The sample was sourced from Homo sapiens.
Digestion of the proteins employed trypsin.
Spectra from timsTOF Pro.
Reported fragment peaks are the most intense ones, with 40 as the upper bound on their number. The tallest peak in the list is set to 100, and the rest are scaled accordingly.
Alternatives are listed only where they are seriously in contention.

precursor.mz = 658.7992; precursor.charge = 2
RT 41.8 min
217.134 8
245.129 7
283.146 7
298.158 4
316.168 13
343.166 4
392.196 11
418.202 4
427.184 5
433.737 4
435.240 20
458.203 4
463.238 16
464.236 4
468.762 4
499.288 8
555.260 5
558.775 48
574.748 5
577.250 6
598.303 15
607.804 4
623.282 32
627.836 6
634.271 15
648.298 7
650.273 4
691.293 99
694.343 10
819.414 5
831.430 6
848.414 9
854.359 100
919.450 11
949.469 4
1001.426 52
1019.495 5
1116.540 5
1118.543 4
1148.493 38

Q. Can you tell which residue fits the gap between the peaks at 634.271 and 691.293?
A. Difference 57.022, in line with glycine (G) (residue mass 57.021).

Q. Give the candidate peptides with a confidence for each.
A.
  APFFYGGC[+71.0371]GGNR 99%

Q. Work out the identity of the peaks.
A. {"internal PF-CO": 217.134, "internal PF": 245.129, "b3-H2O": 298.158, "b3": 316.168, "internal PFF": 392.196, "a4": 435.240, "b4": 463.238, "internal PFFY": 555.260, "y10^2": 574.748, "y5": 577.250, "y11^2": 623.282, "y6": 634.271, "parent-NH3^2": 650.273, "y7": 691.293, "y8": 854.359, "y9": 1001.426, "y10": 1148.493}

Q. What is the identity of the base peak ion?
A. At m/z 854.359 the ion is y8, which denotes the last 8 residues (YGGCGGNR), charge 1+.

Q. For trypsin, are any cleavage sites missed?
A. The peptide contains none.